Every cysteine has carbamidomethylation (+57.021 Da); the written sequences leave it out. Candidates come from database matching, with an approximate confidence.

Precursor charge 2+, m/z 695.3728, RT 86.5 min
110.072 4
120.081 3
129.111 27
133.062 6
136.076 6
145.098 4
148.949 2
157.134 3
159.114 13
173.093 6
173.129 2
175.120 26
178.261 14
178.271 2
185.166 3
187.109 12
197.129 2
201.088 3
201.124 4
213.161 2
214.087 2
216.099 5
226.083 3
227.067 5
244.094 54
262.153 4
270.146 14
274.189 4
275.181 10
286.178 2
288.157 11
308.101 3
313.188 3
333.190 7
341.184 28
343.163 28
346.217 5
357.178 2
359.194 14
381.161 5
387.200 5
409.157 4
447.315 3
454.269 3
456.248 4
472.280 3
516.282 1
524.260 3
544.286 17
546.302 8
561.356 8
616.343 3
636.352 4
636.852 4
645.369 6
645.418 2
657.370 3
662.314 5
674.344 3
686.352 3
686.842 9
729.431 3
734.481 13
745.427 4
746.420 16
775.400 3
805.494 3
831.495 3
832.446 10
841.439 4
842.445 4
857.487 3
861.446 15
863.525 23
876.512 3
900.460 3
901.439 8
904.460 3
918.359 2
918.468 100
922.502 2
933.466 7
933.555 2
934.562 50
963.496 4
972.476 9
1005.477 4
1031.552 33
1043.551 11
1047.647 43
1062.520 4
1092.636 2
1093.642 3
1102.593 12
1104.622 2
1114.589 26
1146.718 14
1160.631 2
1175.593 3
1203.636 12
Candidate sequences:
1. SVTAIGDTVNVASR (high, 99%)
Modified residues: none
Theoretical neutral mass: 1388.7260 Da
Bond coverage: 11 of 13
Protein's organism: Rhizobium etli
Neutral mass: 1388.731 Da
Order taken from the database: S1-V2, N10-V11
Peaks accounted for:
175.120 y1
262.153 y2
333.190 y3
546.302 y5
645.369 y6
746.420 y7
861.446 y8
918.468 y9
1031.552 y10
516.282 y10(2+)
1102.593 y11
1203.636 y12
187.109 b2
288.157 b3
359.194 b4
472.280 b5
900.460 y9-H2O
901.439 y9-NH3
270.146 b3-H2O
341.184 b4-H2O
454.269 b5-H2O
159.114 a2
286.178 TAI internal
313.188 VNV internal
357.178 AIGD internal

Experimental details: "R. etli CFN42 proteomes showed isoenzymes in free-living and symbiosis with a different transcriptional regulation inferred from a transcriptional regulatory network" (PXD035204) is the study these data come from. The specimen is from Rhizobium etli CFN 42. Conditions of this sample: strain: CFN42; material: bacteroids from root nodules; setting: symbiosis with Phaseolus vulgaris; time: 18 days post-inoculation. The enzyme used for digestion was trypsin. The fragmentation method was HCD, and the measurements were made on LTQ.